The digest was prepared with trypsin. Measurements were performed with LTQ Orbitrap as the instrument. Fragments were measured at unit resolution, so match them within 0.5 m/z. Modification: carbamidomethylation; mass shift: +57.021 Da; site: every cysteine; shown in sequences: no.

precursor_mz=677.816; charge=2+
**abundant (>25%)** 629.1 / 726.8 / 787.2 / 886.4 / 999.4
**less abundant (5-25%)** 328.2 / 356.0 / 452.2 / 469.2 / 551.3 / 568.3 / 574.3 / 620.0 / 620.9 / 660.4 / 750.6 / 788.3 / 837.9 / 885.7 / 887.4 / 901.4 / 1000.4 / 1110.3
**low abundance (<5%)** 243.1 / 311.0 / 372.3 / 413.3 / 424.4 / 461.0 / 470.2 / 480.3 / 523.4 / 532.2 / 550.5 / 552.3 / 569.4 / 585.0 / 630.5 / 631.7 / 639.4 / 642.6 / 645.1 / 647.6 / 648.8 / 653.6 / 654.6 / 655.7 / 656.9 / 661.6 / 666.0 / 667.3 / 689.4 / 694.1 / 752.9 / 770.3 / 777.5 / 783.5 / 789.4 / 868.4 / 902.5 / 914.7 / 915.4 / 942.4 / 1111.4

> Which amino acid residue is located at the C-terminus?
Residue: lysine (K).

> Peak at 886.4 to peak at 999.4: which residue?
The interval measures 113.0 and matches leucine or isoleucine (L/I), residue mass 113.1.

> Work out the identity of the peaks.
629.1 [prec-H3PO4(2+)], 999.4 [y9], 787.2 [y7], 886.4 [y8], 551.3 [b6-NH3], 1000.4 [y9+i], 568.3 [b6], 469.2 [b5], 452.2 [b5-NH3], 887.4 [y8+i], 356.0 [b4], 901.4 [y9-H3PO4], 574.3 [y6-H3PO4], 328.2 [a4], 552.3 [b6-NH3+i], 689.4 [y7-H3PO4], 902.5 [y9-H3PO4+i], 770.3 [b8], 243.1 [b3], 942.4 [b10], 372.3 [y4-H3PO4], 569.4 [b6+i]

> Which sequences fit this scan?
AGNILVDSDGS(ph)VK, almost certain, 99%

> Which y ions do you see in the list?
y7, y8 and y9.

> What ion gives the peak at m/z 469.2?
m/z 469.2 corresponds to b5, i.e. the first 5 residues (AGNIL), charge 1+.

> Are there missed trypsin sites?
Count: 0.

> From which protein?
Serine/threonine-protein kinase BLUS1 (BLUS1, O23304), residues 142 to 154 (shared; other genes: 1).